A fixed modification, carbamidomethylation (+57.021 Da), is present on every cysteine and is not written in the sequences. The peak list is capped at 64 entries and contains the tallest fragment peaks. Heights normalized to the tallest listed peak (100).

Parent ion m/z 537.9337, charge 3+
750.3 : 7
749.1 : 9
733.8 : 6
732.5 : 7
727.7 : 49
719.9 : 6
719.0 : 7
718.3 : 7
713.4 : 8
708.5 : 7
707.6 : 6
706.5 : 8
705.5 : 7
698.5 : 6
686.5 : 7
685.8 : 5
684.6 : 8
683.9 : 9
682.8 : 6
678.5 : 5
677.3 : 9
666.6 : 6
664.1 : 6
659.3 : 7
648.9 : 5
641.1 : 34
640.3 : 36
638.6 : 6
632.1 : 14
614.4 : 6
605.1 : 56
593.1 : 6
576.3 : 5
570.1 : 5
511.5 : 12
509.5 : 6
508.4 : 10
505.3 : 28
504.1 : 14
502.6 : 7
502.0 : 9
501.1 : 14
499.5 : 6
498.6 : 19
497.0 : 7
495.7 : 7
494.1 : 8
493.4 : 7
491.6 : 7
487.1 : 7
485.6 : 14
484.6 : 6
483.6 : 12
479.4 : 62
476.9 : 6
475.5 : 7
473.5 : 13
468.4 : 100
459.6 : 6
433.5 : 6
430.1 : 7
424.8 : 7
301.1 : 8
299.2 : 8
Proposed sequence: ASSSAGTDPHHLLYR (prob. 0.99)
Modifications: none; Chemical formula: C69H106N22O23; Calculated monoisotopic mass: 1610.7801 Da; Mass error: -0.5 ppm; Share of listed intensity explained: 34%; Bonds covered: 5 of 14; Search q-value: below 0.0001; Protein: Chondroitin sulfate proteoglycan 4 (CSPG4, F1MY84); Position in protein: 1604-1618; Taxon: Bos taurus
Marked peaks: 468.4 is y7^2, 485.6 is y13^3, 605.1 is y10^2, 640.3 is y11^2, 677.3 is b8, 683.9 is y12^2, 727.7 is y13^2

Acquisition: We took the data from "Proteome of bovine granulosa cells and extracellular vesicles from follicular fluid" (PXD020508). The sample was sourced from Bos taurus. Conditions of this sample: material: granulosa cells; setting: small antral follicles 3-6 mm; extract: SDS-PAGE 10 bands, in-gel trypsin digest. enzyme=trypsin. Source instrument: LTQ Orbitrap Velos. Expect fragment mass errors of up to 0.5 m/z.